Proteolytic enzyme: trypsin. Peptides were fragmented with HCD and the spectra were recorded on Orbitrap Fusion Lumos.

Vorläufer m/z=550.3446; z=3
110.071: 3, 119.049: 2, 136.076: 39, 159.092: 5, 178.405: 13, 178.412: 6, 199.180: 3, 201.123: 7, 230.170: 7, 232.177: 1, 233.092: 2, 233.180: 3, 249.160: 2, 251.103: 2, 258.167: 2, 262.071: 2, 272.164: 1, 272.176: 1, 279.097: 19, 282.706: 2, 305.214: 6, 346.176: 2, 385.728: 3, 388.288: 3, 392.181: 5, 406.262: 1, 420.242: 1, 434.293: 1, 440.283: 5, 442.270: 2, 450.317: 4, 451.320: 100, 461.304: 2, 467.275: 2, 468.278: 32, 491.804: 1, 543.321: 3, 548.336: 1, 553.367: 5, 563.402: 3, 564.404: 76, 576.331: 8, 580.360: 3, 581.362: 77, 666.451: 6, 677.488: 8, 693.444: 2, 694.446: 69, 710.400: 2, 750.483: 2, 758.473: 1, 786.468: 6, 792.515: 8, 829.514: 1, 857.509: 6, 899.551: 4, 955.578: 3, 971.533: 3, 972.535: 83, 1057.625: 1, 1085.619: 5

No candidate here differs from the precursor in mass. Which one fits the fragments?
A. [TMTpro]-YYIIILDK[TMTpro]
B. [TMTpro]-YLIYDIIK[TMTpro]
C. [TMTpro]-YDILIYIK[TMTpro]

B, peptide [TMTpro]-YLIYDIIK[TMTpro].

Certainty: 0.99
Marked peaks:
451.320	y1
564.404	y2
282.706	y2++
677.488	y3
792.515	y4
955.578	y5
468.278	b1
581.362	b2
694.446	b3
857.509	b4
972.535	b5
1085.619	b6
434.293	y1-NH3
440.283	a1
553.367	a2
666.451	a3
829.514	a4
1057.625	a6
251.103	internal YD-CO
279.097	internal YD
392.181	internal IYD
136.076	immonium Y
305.214	whole tag